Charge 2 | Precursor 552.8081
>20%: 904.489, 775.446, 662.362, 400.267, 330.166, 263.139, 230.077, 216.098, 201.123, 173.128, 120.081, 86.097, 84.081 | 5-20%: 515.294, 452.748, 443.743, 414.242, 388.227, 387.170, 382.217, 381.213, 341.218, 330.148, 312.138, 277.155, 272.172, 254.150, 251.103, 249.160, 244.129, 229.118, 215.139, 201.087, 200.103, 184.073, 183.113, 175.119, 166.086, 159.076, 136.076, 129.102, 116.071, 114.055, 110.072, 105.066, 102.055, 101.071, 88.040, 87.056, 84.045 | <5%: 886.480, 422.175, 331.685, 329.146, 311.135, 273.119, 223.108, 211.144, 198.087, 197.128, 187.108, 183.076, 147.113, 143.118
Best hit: TVEIFDKPR, probability 0.99
Modifications: none | Molecular formula: C50H81N13O15 | Explained intensity: 58% | Bonds covered: 7 of 8
Ion assignments: 173.128 [a2] | 86.097 [L/I immonium] | 201.123 [b2] | 904.489 [y7] | 662.362 [y5] | 84.081 [K-NH3 immonium] | 330.166 [b3] | 775.446 [y6] | 120.081 [F immonium] | 400.267 [y3] | 452.748 [y7++] | 443.743 [y7-H2O++] | 515.294 [y4] | 244.129 [int. DK] | 272.172 [y2] | 102.055 [E immonium] | 84.045 [E-H2O immonium] | 229.118 [int. VE] | 388.227 [y6++] | 175.119 [y1] | 88.040 [D immonium] | 183.113 [b2-H2O] | 331.685 [y5++] | 886.480 [y7-H2O]

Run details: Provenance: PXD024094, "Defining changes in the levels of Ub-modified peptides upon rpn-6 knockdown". Source organism: Caenorhabditis elegans. Sample conditions: material: whole worms; genotype: wild type; time: day 5 of adulthood; extract: diGly (K-ε-GG) peptide enrichment; treatment: vector RNAi (control). Peptides were generated by digestion with trypsin. Recorded with HCD fragmentation (instrument: Q Exactive HF).